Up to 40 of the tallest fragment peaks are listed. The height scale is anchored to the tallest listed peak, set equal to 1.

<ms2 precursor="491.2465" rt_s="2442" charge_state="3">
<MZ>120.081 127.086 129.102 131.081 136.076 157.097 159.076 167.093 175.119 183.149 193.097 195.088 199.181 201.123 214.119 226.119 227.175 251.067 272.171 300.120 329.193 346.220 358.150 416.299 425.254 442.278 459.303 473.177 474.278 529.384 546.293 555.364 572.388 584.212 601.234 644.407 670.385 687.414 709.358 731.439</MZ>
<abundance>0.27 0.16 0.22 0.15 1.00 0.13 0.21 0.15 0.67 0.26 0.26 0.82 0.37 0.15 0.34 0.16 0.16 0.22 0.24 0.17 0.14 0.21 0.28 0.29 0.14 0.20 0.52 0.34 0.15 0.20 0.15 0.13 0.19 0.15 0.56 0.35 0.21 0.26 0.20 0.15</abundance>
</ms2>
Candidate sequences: {"GHYDQPSDIIK(carb)R": 0.90}
Modified residues: carbamylation on K11
Elemental formula: C63H98N20O21
Precursor error: -2.6 ppm
Intensity explained: 61%
From protein: Beta-galactosidase (GCM10007049_29730, A0A918UUV2)
Species: Echinicola pacifica
Precursor neutral mass: 1470.718 Da
Order taken from the database: G1-H2, P6-S7
Peak identities: 175.119 y1+ +R, 346.220 y2+ +K(carb), 459.303 y3+ +I, 572.388 y4+ +I, 687.414 y5+ +D, 195.088 b2+ +GH, 358.150 b3+ +Y, 473.177 b4+ +D, 601.234 b5+ +Q, 329.193 y2-NH3+, 442.278 y3-NH3+, 555.364 y4-NH3+, 670.385 y5-NH3+, 584.212 b5-NH3+, 167.093 a2+, 199.181 II-CO internal, 226.119 QP internal, 227.175 II internal, 300.120 PSD internal, 136.076 imm(Y)

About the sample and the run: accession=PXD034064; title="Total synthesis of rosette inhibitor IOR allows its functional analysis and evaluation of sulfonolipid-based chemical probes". Peptides were produced with trypsin as the protease.